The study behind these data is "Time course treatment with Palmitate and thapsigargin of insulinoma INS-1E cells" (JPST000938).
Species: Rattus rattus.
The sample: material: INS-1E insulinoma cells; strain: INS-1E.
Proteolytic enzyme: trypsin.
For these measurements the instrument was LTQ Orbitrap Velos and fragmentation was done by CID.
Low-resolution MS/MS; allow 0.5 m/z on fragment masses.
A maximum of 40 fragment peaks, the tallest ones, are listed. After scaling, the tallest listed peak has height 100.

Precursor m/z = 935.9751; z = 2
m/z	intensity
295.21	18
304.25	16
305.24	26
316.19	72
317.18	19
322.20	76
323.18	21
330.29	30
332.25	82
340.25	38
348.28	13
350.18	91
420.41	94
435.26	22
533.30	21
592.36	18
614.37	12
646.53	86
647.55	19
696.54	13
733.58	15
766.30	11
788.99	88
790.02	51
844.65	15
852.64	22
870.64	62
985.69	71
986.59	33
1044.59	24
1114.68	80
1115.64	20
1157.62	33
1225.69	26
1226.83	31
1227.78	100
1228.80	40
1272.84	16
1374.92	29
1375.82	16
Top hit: [iTRAQ8plex]-DLISHDELFSDIY
Confidence in the match: confident
Mods: an iTRAQ 8-plex tag on the N-terminus
Formula: C78[13C]7H127N18[15N]O28
Calculated mass: 1869.9303 Da
Precursor mass error: +2.8 ppm
Backbone bonds with an ion: 9 of 12
Order not shown by the fragments: S10-D11, I12-Y13
Ion assignments: y(2) (295.21); y(10) (1225.69); b(1) (420.41); b(3) (646.53); b(4) (733.58); b(5) (870.64); b(6) (985.69); b(7) (1114.68); b(8) (1227.78); b(8)(2+) (614.37); b(9) (1374.92); b(11)(2+) (788.99); b(5)-H2O (852.64); b(3) isotope (647.55); b(6) isotope (986.59); b(7) isotope (1115.64); b(8) isotope (1228.80); b(9) isotope (1375.82)